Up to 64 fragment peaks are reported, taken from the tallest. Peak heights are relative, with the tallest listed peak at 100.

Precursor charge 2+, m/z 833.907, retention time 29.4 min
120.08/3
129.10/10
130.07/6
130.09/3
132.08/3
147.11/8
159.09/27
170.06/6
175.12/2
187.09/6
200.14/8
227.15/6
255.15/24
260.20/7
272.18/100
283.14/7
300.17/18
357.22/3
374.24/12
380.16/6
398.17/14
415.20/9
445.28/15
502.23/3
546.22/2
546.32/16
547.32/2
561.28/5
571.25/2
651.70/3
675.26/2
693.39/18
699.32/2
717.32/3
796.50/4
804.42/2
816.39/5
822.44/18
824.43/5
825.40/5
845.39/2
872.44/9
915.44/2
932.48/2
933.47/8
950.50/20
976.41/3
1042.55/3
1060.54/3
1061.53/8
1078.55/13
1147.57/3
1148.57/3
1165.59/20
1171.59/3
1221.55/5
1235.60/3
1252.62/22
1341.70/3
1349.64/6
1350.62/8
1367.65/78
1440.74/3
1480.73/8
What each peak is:
* 147.11 = y1 +K
* 260.20 = y2 +I
* 374.24 = y3 +N
* 445.28 = y4 +A
* 546.32 = y5 +T
* 693.39 = y6 +F
* 822.44 = y7 +E
* 950.50 = y8 +Q
* 1078.55 = y9 +Q
* 1165.59 = y10 +S
* 1252.62 = y11 +S
* 1367.65 = y12 +D
* 1480.73 = y13 +I
* 300.17 = b2 +WI
* 415.20 = b3 +D
* 502.23 = b4 +S
* 717.32 = b6 +SQ
* 845.39 = b7 +Q
* 129.10 = y1-18
* 130.09 = y1-17
* 357.22 = y3-17
* 932.48 = y8-18
* 933.47 = y8-17
* 1060.54 = y9-18
* 1061.53 = y9-17
* 1147.57 = y10-18
* 1148.57 = y10-17
* 1235.60 = y11-17
* 1349.64 = y12-18
* 1350.62 = y12-17
* 571.25 = b5-18
* 272.18 = a2
* 825.40 = precursor-17^2+
* 120.08 = Imm-F
* 159.09 = Imm-W
Proposed peptides: {"WIDSSQQEFTANIK": "near certain"}
Backbone bonds with an ion: 13 of 13 | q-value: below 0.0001 | Species: Cellulophaga lytica

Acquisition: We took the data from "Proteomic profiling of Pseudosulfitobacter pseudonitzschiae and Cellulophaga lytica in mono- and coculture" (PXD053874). The study's record names Cellulophaga lytica and Pseudosulfitobacter pseudonitzschiae. Sample conditions: material: cells from agar colonies; medium: RMAR agar (1.2% agar). Enzymatic digestion was performed using trypsin. Instrument: Orbitrap Exploris 480, HCD.